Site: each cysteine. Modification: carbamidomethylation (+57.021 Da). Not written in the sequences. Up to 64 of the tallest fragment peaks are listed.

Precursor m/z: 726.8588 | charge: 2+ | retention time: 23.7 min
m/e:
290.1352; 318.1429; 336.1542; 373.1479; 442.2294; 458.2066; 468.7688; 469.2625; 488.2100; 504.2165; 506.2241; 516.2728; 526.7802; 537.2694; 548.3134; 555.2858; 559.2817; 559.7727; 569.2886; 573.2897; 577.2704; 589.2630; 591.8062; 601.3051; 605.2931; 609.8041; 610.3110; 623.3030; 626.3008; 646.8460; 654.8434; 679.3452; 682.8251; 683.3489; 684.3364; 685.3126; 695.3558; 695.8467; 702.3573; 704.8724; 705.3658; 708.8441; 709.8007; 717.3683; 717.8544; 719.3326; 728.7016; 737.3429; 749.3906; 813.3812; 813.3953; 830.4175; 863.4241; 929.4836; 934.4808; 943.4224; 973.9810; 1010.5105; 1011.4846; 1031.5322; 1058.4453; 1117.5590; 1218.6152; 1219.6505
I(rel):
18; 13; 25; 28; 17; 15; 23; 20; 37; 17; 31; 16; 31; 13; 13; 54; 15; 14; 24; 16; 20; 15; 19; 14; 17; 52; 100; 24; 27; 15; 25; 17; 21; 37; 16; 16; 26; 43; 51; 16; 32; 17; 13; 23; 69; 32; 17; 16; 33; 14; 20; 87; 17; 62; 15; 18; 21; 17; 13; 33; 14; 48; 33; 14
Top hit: SFTSTVQFHGVDK, very high, 99%
Precursor mass error: -1.0 ppm
Explained intensity: 41%
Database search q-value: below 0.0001
Residues whose order the peaks leave open: S4-T5, H9-K13
Ions assigned:
m/z 290.1352: int TST
m/z 318.1429: b3-H2O
m/z 336.1542: b3
m/z 506.2241: b5-H2O
m/z 537.2694: y5-H2O
m/z 555.2858: y5
m/z 559.2817: y10^2+
m/z 601.3051: y11-NH3^2+
m/z 605.2931: b6-H2O
m/z 609.8041: y11^2+
m/z 623.3030: b6
m/z 683.3489: y12^2+
m/z 684.3364: y6-H2O
m/z 702.3573: y6
m/z 717.8544: p-H2O^2+
m/z 813.3953: y7-NH3
m/z 830.4175: y7
m/z 929.4836: y8
m/z 1117.5590: y10
m/z 1218.6152: y11

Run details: The origin of the sample is Flavobacterium sp. F52. Recorded for this sample: strain: DSM2064 (UW101); material: whole cells; medium: minimal A medium with xyloglucan. Protein digestion was performed with trypsin. Run on Orbitrap Fusion.